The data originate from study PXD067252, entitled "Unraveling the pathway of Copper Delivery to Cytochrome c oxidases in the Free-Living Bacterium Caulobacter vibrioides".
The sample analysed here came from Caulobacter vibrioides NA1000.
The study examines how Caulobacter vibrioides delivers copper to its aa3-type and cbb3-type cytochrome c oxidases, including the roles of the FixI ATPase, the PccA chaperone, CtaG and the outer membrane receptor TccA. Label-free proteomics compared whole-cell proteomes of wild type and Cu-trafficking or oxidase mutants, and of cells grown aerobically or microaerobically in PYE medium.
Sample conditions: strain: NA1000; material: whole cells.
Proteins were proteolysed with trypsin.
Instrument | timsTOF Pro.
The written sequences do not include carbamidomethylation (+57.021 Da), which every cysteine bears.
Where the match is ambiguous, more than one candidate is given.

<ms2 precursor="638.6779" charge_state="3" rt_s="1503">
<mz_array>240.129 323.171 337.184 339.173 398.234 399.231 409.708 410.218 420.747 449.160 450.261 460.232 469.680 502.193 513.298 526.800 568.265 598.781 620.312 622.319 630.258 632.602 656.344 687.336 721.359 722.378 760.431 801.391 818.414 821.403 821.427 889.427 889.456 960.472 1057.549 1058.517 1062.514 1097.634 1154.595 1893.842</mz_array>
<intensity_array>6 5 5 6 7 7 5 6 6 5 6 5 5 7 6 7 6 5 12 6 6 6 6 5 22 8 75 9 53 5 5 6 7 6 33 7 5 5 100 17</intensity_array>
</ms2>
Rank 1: KPATPPPAPPAAPTGYQPR
Confidence: 90%
Formula: C88H136N24O24
Intensity explained: 67%
Precursor neutral mass: 1913.012 Da
Residues whose order the peaks leave open: K1-T4, P5-A8, G15-R19
Ion assignments: 620.312 is y(5)+, 721.359 is y(6)+, 818.414 is y(7)+, 409.708 is y(7)++, 889.456 is y(8)+, 960.472 is y(9)+, 1057.549 is y(10)+, 1154.595 is y(11)+, 398.234 is b(4)+, 760.431 is b(8)+, 513.298 is b(11)++, 801.391 is y(7)-NH3+, 337.184 is APPA internal